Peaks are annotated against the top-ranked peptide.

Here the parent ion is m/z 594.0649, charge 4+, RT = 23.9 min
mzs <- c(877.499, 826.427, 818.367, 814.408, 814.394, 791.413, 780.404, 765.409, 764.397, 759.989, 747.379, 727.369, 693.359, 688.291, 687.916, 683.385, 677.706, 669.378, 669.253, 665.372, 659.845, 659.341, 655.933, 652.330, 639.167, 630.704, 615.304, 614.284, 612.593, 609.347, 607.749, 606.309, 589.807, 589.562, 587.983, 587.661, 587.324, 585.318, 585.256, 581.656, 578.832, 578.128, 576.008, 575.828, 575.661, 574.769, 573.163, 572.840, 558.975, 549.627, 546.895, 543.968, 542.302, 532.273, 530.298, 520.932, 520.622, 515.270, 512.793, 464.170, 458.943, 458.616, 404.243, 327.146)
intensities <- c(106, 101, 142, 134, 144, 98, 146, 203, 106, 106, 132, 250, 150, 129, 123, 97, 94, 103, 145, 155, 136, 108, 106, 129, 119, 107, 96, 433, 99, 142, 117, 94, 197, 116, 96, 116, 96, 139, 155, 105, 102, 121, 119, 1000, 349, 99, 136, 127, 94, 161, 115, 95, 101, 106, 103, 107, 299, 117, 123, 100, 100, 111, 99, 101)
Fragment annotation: 693.359 [y5]; 764.397 [y6 +A]; 877.499 [y7 +L]; 780.404 [y13^2]; 549.627 [y14^3 +S]; 587.324 [y15^3 +L]; 614.284 [b6]; 727.369 [b7 +L]; 814.408 [b8 +S]; 747.379 [y6-NH3]; 589.562 [precursor-H2O^4]; 589.807 [precursor-NH3^4]; 587.661 [y15^3 13C]
Best match: (+42.01)-SGRVGDLSPKQEEALAKFREN (strong, 90%)
Mods: acetylation on the N-terminus; Elemental formula: C101H165N31O35; Error: +9.3 ppm; Share of listed intensity explained: 23%; Organism: Mus musculus; Neutral mass: 2372.230 Da; Residues the ladder does not order: S1-D6, P9-A14, K17-N21

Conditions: Origin (species): Mus musculus. Sample conditions: material: liver; extract: endogenous peptide extract. Keep in mind that nobody digested this sample with a protease before measuring it. These spectra were measured on timsTOF HT.